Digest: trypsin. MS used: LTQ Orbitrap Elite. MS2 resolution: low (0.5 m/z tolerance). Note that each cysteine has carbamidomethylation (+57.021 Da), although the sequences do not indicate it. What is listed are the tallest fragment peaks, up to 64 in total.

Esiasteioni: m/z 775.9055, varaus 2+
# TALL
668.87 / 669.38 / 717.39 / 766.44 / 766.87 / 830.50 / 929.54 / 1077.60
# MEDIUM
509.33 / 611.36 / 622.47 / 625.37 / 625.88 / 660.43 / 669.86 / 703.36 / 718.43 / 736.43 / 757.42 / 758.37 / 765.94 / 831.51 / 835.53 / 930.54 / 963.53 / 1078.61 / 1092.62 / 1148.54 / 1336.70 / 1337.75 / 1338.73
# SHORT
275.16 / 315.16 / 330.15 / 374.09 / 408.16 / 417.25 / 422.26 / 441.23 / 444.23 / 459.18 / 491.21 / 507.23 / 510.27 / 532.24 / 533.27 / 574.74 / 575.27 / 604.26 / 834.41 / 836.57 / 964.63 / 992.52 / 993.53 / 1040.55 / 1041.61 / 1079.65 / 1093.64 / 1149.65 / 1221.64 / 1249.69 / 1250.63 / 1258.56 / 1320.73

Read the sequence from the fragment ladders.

The 2+ precursor ion, m/z 775.9055, has neutral mass 1549.796 Da.

y ions, from the C-terminus, starting at water plus a proton (19.018):
y2 275.16: +256.14 = possibly K/Q + K/Q
y4 417.25: +142.09 = possibly A + A
y5 532.24: +114.99 = D
y6 660.43: +128.19 = K/Q
y7 717.39: +56.96 = G
y8 830.50: +113.11 = L/I
y9 929.54: +99.04 = V
y10 1092.62: +163.08 = Y
y11 1221.64: +129.02 = E
y12 1336.70: +115.06 = D
The gap from the last y ion to the whole peptide (MH+) is 214.10, which corresponds to a mass that would fit D + V, or L/I + T

Reading from the N-terminal end, the b series starts at a proton (1.007):
b? 330.15: +329.14 = an unresolved gap
b? 459.18: +129.03 = E
b? 622.47: +163.29 = Y
b? 834.41: +211.94 = a mass that would fit D + P, or L/I + V

From these steps alone: <gap 214.10>DEYVLG(K/Q)D<gap 142.09><gap 256.14>. Any L could be I.

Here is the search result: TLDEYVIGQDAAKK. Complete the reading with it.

- TL: calculated 214.132, observed 214.10
- AA: calculated 142.074, observed 142.09
- KK: calculated 256.190, observed 256.14
Calculated mass 1549.799 Da; observed 1549.796 Da.

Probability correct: 99%
What each peak is:
ion	m/z
y12++	668.87
y7	717.39
y8	830.50
p-H2O++	766.44
y9	929.54
y12	1336.70
y7 isotope	718.43
y12 isotope	1337.75
y10	1092.62
b6-H2O	703.36
y8 isotope	831.51
b5	622.47
y6	660.43
y9 isotope	930.54
y11++	611.36
b5-H2O	604.26
y10 isotope	1093.64
b4	459.18
y5	532.24
y4	417.25
b7	834.41
b12-H2O	1258.56
b3	330.15
y2	275.16
y11	1221.64
b4-H2O	441.23